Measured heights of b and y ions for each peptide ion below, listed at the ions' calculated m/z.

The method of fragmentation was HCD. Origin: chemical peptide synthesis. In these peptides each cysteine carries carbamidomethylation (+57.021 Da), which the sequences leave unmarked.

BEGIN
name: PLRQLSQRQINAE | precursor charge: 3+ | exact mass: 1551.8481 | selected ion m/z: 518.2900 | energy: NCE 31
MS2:
(148.060,39.0) y1,
(219.098,20.0) y2,
(248.156,2.0) b4++,
(304.698,3.0) b5++,
(333.140,2.0) y3,
(348.214,3.0) b6++,
(490.293,7.0) b8++,
(495.304,1.0) b4,
(554.323,20.0) b9++,
(610.865,28.0) b10++,
(667.886,100.0) b11++,
(671.863,3.0) y11++,
(695.420,4.0) b6,
(703.405,35.0) b12++,
(728.405,4.0) y12++,
(858.443,2.0) y7,
(945.475,2.0) y8
END

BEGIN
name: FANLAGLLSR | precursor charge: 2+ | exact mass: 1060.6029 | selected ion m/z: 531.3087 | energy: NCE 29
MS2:
(175.119,3.0) y1,
(219.113,26.0) b2,
(262.151,7.0) y2,
(333.156,44.0) b3,
(375.235,9.0) y3,
(446.240,7.0) b4,
(488.319,6.0) y4,
(517.277,3.0) b5,
(545.341,74.0) y5,
(616.378,100.0) y6,
(729.462,27.0) y7,
(843.505,50.0) y8,
(914.542,13.0) y9
END

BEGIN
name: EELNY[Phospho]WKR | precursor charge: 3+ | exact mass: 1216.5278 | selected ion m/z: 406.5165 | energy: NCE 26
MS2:
(175.119,15.0) y1,
(245.150,5.0) y3++,
(259.092,1.0) b2,
(303.214,7.0) y2,
(366.665,36.0) y4++,
(423.687,100.0) y5++,
(480.229,73.0) y6++,
(489.293,17.0) y3,
(544.750,3.0) y7++,
(732.323,17.0) y4,
(846.366,13.0) y5
END

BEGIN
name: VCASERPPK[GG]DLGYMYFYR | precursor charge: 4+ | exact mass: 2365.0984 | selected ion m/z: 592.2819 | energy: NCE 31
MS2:
(175.119,9.0) y1,
(243.129,8.0) y3++,
(260.106,31.0) b2,
(324.661,6.0) y4++,
(331.143,7.0) b3,
(338.182,15.0) y2,
(390.181,4.0) y5++,
(485.251,55.0) y3,
(627.798,2.0) b10++,
(648.314,100.0) y4,
(650.317,8.0) y14+++,
(684.340,5.0) b11++,
(703.007,3.0) y16+++,
(703.319,20.0) b6,
(712.851,2.0) b12++,
(731.336,4.0) b17+++,
(756.351,3.0) y17+++,
(779.354,56.0) y5,
(794.383,6.0) b13++,
(800.372,3.0) b7,
(832.401,5.0) y12++,
(859.903,3.0) b14++,
(942.418,11.0) y6,
(974.972,5.0) y14++,
(999.439,22.0) y7,
(1018.488,15.0) y15++,
(1054.007,4.0) y16++,
(1112.523,6.0) y8,
(1227.550,3.0) y9
END

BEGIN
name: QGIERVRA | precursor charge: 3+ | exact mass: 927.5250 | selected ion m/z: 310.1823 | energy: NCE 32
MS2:
(186.087,3.0) b2,
(246.156,18.0) y2,
(251.166,29.0) y4++,
(315.688,100.0) y5++,
(342.195,5.0) b6++,
(345.224,34.0) y3,
(372.230,36.0) y6++,
(400.741,67.0) y7++,
(683.383,3.0) b6
END

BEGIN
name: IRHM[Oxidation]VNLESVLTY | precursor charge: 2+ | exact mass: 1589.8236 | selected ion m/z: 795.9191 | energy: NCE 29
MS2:
(182.081,17.8) y1,
(283.129,32.9) y2,
(384.203,8.2) b6++,
(396.213,5.5) y3,
(440.745,15.1) b7++,
(495.281,1.4) y4,
(505.266,47.9) b8++,
(548.782,100.0) b9++,
(598.316,54.8) b10++,
(653.355,4.1) b5,
(654.858,30.1) b11++,
(705.382,16.4) b12++,
(767.398,2.7) b6,
(880.482,4.1) b7,
(1009.525,9.6) b8,
(1096.557,6.8) b9,
(1195.625,19.2) b10,
(1308.709,11.0) b11
END

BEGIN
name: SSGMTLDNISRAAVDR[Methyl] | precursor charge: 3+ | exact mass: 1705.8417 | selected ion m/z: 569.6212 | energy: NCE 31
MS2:
(175.071,9.0) b2,
(189.135,11.0) y1,
(232.093,13.0) b3,
(394.722,2.0) y7++,
(508.286,20.0) y9++,
(565.799,29.0) y10++,
(622.341,39.0) y11++,
(672.865,100.0) y12++,
(738.385,18.0) y13++,
(766.896,76.0) y14++,
(810.412,8.0) y15++
END

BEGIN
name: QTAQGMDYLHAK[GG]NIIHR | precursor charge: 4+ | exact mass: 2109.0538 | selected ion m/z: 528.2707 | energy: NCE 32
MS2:
(156.593,2.0) y2++,
(175.119,26.0) y1,
(213.135,2.0) y3++,
(230.114,10.0) b2,
(301.151,11.0) b3,
(312.178,43.0) y2,
(368.212,3.0) y8+++,
(405.907,2.0) y9+++,
(425.262,52.0) y3,
(429.209,3.0) b4,
(447.767,3.0) y6++,
(460.262,6.0) y10+++,
(483.286,14.0) y7++,
(486.231,5.0) b5,
(498.604,6.0) y11+++,
(538.346,13.0) y4,
(542.284,9.0) y12+++,
(551.815,72.0) y8++,
(561.291,7.0) y13+++,
(608.357,37.0) y9++,
(652.389,24.0) y5,
(689.889,40.0) y10++,
(747.402,100.0) y11++,
(812.922,13.0) y12++,
(841.433,40.0) y13++,
(894.527,15.0) y6,
(965.564,28.0) y7,
(1102.623,11.0) y8
END